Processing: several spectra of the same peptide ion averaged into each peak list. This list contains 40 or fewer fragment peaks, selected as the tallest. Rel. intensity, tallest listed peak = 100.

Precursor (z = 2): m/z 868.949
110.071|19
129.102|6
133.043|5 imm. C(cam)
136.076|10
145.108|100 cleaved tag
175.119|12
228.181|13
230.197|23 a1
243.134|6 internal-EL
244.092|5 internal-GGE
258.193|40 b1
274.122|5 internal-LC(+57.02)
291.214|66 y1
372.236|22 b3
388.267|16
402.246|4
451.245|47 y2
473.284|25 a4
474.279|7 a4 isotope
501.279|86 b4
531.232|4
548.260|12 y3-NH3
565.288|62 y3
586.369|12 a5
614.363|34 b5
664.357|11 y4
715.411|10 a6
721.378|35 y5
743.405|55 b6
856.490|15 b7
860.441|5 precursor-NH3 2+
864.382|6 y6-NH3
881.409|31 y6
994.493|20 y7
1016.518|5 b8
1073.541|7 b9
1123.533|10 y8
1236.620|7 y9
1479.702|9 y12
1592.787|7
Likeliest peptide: (+144.10)-IGGELELC(+57.02)GVNC(+57.02)K(+144.10) (0.99)
Mods: an iTRAQ 4-plex tag on the N-terminus, carbamidomethylation on C8, carbamidomethylation on C12 and an iTRAQ 4-plex tag on K13
Chemical formula: C67[13C]6H125N19[15N]2O23S2
Monoisotopic mass: 1735.8841 Da
Bonds covered: 11 of 12
Order not fixed by the main ion series: none

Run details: Sampled organism(s): Plasmodium falciparum. Fragmentation by HCD.